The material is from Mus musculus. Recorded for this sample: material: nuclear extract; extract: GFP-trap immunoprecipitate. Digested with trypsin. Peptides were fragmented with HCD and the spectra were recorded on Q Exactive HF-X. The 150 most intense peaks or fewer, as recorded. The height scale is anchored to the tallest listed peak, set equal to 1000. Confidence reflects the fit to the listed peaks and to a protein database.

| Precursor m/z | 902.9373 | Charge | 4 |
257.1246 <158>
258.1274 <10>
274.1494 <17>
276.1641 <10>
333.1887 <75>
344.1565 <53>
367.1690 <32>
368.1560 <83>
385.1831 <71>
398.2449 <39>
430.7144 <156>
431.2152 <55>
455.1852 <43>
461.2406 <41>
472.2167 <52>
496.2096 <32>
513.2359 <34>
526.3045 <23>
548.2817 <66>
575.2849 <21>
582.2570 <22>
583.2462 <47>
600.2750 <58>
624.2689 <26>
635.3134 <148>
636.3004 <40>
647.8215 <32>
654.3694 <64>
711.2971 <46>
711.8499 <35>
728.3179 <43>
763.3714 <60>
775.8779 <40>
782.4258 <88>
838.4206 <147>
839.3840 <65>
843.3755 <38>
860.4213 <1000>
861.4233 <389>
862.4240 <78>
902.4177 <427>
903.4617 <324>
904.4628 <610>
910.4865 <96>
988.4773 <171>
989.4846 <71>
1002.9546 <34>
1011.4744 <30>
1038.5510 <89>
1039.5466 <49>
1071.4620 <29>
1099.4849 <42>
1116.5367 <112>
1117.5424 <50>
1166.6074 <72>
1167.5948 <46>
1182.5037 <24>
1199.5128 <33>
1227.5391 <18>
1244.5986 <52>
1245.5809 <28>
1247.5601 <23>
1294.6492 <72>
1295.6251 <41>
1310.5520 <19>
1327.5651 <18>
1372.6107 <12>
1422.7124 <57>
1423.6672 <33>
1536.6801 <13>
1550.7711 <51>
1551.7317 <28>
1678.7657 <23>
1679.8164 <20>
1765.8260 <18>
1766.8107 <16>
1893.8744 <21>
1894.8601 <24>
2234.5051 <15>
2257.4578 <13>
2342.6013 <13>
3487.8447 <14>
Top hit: IQRQQQQQQQQQQSQQQSQQQQPQSSQGTR
Conf.: confident
Other candidates: n/a
PTMs: none | Error: +0.5 ppm | Intensity explained: 58% | Bond coverage: 21 of 29 | Protein match: Protein kinase C binding protein 1 (Zmynd8, Q80Y82) | Protein positions: 867-896 | Stretches of unproven order: I1-R3, Q13-Q16, Q17-Q19, T29-R30
Peak identities: int(QQ) 257.12, int(QQ) isotope 258.13, y(2) 276.16, y(3) 333.19, int(QQS) 344.16, int(QQQ) 385.18, b(3) 398.24, y(8)++ 430.71, y(8)++ isotope 431.22, y(4) 461.24, int(QQQS) 472.22, b(4) 526.30, y(5) 548.28, b(9)-NH3++ 575.28, y(6) 635.31, b(10)++ 647.82, b(5) 654.37, b(11)++ 711.85, y(7) 763.37, b(12)++ 775.88, b(6) 782.43, y(8) 860.42, y(8) isotope 861.42, y(8) 2nd isotope 862.42, b(7) 910.49, y(9) 988.48, y(9) isotope 989.48, b(16)++ 1011.47, b(8) 1038.55, b(8) isotope 1039.55, y(10) 1116.54, y(10) isotope 1117.54, b(9) 1166.61, y(11) 1244.60, b(10) 1294.65, b(11) 1422.71, b(23)++ 1423.67, b(12) 1550.77